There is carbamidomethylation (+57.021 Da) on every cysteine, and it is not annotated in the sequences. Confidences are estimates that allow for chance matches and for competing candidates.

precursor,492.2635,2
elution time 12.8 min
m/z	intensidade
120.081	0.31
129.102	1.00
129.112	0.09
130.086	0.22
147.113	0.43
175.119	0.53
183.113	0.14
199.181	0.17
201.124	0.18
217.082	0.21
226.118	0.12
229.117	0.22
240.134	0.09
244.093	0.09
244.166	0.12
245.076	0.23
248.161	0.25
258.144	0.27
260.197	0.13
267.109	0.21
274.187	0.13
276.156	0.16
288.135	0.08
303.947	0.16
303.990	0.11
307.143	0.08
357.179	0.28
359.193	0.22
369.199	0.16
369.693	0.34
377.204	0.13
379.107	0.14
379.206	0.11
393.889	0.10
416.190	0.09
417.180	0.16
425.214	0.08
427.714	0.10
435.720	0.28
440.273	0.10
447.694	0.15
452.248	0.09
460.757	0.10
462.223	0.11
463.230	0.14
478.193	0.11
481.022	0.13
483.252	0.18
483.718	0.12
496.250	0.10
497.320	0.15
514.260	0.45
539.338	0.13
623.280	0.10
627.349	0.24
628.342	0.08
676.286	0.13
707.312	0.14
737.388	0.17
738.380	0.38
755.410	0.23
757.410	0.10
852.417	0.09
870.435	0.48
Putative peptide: LDQIHETK (secure)
Modified residues: none; Calculated monoisotopic mass: 982.5084 Da; Error: +4.2 ppm; Protein match: Rab-like protein 3 (RABL3, Q5HYI8); Residues: 149-156; Protein's organism: Homo sapiens; Precursor neutral mass: 982.512 Da
Labelled peaks: y1-H2O at 129.102, y7 at 870.435, y4 at 514.260, y1 at 147.113, y6-NH3 at 738.380, y6-NH3^2+ at 369.693, b3 at 357.179, y7^2+ at 435.720, y2 at 248.161, y5 at 627.349, y6 at 755.410, y1-NH3 at 130.086, y3-H2O at 359.193, b2 at 229.117, internal-HE at 267.109, a2 at 201.124, parent-H2O^2+ at 483.252, y6-H2O at 737.388, y6-H2O^2+ at 369.199, y3 at 377.204, y4-H2O at 496.250, b4-H2O at 452.248, y7-H2O at 852.417, internal-DQ at 244.093

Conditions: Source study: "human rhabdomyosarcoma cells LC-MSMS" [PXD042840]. Source species: Homo sapiens. Cells lysed in 8 M urea, reduced, alkylated with iodoacetamide, trypsin digested, C18 desalted; nanoLC on C18 column, Q Exactive HF-X, positive DDA top 40 HCD, m/z 350-1500, label-free. Proteins were proteolysed with trypsin. The technique used to fragment the peptides was HCD.